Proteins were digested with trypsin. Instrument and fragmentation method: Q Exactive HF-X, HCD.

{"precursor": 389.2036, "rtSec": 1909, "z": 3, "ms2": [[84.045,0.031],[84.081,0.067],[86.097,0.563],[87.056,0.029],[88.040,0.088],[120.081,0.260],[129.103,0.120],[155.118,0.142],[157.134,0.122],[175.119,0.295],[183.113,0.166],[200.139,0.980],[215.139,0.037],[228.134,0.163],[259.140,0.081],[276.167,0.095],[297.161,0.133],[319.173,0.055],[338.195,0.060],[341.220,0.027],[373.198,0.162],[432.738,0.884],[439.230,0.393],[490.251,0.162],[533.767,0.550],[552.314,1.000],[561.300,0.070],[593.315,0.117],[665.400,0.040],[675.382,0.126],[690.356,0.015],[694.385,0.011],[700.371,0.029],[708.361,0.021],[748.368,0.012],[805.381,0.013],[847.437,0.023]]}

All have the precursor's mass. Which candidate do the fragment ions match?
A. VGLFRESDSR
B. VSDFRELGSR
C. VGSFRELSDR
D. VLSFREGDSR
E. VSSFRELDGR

Answer: B

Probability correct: 99%
Marked peaks: 175.119 = y1+ +R | 319.173 = y3+ +GS | 561.300 = y5+ +EL | 432.738 = y7++ +FR | 490.251 = y8++ +D | 533.767 = y9++ +S | 847.437 = b7+ | 700.371 = y6-NH3+ | 84.045 = imm E-H2O | 86.097 = imm L/I | 88.040 = imm D | 120.081 = imm F